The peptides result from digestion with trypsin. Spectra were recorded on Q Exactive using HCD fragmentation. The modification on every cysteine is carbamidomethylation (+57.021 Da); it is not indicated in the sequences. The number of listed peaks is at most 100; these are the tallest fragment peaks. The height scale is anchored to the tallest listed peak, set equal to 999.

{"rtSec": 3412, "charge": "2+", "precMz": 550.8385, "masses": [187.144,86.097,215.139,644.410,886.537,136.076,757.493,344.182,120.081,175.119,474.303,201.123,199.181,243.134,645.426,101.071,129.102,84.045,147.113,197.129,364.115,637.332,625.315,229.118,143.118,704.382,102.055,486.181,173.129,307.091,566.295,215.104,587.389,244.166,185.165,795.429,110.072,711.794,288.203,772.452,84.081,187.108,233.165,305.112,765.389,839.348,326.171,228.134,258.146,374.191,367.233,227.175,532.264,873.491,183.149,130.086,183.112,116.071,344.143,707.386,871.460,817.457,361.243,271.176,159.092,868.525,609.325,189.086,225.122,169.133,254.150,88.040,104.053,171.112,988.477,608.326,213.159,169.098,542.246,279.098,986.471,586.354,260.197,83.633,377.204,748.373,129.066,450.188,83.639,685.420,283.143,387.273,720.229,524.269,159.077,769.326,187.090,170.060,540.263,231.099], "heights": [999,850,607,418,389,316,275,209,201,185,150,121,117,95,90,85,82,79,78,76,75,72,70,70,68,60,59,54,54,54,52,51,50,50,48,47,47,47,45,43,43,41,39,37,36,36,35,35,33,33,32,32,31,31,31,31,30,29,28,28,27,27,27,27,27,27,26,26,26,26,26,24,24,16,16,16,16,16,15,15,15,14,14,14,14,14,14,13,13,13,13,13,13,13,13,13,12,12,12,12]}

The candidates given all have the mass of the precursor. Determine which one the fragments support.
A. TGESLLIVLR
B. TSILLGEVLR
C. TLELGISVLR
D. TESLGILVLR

TLELGISVLR (C).

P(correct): 99%
Peak assignments: immonium E-H2O 84.045 | immonium L/I 86.097 | immonium E 102.055 | internal LG-CO 143.118 | internal SV-H2O 169.098 | internal LG 171.112 | internal IS-CO 173.129 | y1 175.119 | internal IS-H2O 183.112 | internal VL-CO 185.165 | internal SV 187.108 | a2 187.144 | b2-H2O 197.129 | internal IS 201.123 | internal VL 213.159 | b2 215.139 | internal LE-H2O 225.122 | internal LE 243.134 | internal GIS 258.146 | y2-NH3 271.176 | y2 288.203 | b3-H2O 326.171 | b3 344.182 | y3 387.273 | y4 474.303 | y5 587.389 | y6 644.410 | y7 757.493 | y8-H2O 868.525 | y8 886.537